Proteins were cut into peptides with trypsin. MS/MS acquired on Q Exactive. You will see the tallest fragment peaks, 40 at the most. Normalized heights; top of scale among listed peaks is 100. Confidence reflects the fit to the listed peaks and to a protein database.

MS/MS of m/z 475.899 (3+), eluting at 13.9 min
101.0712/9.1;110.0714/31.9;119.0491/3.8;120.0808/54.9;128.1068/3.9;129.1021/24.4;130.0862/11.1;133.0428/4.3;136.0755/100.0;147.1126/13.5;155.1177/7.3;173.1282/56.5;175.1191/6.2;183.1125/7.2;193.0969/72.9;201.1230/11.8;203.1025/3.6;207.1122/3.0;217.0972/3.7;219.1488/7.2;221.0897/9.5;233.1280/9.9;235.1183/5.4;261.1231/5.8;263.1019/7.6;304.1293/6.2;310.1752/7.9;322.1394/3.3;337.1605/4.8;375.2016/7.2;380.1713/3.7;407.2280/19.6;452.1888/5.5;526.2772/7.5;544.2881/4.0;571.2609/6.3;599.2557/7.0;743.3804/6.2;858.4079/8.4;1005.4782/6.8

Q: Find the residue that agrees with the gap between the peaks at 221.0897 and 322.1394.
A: Between the peaks lies a gap of 101.0497, matching threonine (T), for which the residue mass is 101.0477.

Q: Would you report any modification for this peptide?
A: No reportable modification.

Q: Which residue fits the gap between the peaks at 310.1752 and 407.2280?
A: Measured gap 97.0528 versus residue mass 97.0528: a match to proline (P).

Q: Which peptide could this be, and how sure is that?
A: GYTVFDAQHPYK
Confidence: almost certain, 99%

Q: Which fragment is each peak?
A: 147.1126 -> y1, 310.1752 -> y2, 407.2280 -> y3, 544.2881 -> y4, 743.3804 -> y6, 858.4079 -> y7, 1005.4782 -> y8, 221.0897 -> b2, 322.1394 -> b3, 129.1021 -> y1-H2O, 130.0862 -> y1-NH3, 526.2772 -> y4-H2O, 304.1293 -> b3-H2O, 193.0969 -> a2, 173.1282 -> int TV-CO, 183.1125 -> int TV-H2O, 201.1230 -> int TV, 233.1280 -> int PY-CO, 235.1183 -> int HP, 261.1231 -> int PY, 263.1019 -> int FD, 337.1605 -> int AQH, 452.1888 -> int DAQH, 101.0712 -> immonium Q, 110.0714 -> immonium H, 120.0808 -> immonium F, 136.0755 -> immonium Y

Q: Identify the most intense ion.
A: mz=136.0755; ion=immonium Y; description=the immonium ion of tyrosine